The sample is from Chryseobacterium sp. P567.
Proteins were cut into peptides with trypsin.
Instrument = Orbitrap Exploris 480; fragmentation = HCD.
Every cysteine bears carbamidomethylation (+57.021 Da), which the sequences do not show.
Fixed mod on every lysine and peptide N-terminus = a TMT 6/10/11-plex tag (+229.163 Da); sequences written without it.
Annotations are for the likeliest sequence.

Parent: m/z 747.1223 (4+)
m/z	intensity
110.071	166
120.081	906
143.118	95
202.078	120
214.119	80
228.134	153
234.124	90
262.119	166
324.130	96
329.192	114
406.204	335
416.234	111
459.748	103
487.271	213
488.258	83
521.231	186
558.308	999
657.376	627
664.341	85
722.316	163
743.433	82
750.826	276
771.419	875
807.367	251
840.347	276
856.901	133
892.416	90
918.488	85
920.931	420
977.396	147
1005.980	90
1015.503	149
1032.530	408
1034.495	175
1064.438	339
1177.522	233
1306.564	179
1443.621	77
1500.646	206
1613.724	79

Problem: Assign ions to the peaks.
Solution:
558.308	b4
120.081	F immonium
771.419	b6
657.376	b5
920.931	y18++
1032.530	b9
1064.438	y10
406.204	y4
840.347	y8
750.826	y14++
807.367	y15++
1177.522	y11
487.271	b3
1500.646	y14
521.231	y5
1306.564	y12
1034.495	y21++
262.119	internal NF
110.071	H immonium
722.316	y13++
228.134	internal GGI
1015.503	b9-NH3
856.901	y16++
416.234	b2
324.130	internal GHE
892.416	y17++
234.124	internal NF-CO
1005.980	y20++
918.488	b7
214.119	internal VN
1613.724	y15
1443.621	y13

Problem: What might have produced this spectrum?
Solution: ADAAVNFGGIGAVIGHEISHGFDDSGSR
Match probability: 99%